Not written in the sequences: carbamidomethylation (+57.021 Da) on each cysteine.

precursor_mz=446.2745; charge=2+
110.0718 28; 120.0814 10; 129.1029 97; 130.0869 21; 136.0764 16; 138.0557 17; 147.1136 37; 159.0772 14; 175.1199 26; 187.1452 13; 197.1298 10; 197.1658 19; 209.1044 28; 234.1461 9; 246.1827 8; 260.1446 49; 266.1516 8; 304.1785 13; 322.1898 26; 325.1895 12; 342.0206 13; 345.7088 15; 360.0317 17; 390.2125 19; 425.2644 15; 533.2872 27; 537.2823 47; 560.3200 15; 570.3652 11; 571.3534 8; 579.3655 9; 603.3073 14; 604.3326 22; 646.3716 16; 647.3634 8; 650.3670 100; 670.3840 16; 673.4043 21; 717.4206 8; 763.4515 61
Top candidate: KLLFAGSR [98%]
Modified residues: none; Theoretical neutral mass: 890.5338 Da; Bond coverage: 5 of 7; Order not fixed by the main ion series: A5-S7
Annotation:
m/z 650.37: y6
m/z 763.45: y7
m/z 537.28: y5
m/z 175.12: y1
m/z 390.21: y4
m/z 120.08: immonium F
Looks chimeric with: HAIPNLVK (2+, m/z 446.27): y1 147.11, b2 209.10, y2 246.18, b3 322.19, b5 533.29, y5 570.37, b6 646.37

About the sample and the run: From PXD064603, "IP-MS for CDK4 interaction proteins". This one is from Homo sapiens. Recorded for this sample: strain: HEK-293T; material: cells; genotype: Flag empty vector; treatment: anti-Flag immunoprecipitation; time: 48 h after transfection; extract: Flag M2-agarose pull-down, SDS-PAGE. The sample was digested using trypsin. The instrument in this experiment was Orbitrap Fusion Lumos; ions were fragmented by HCD.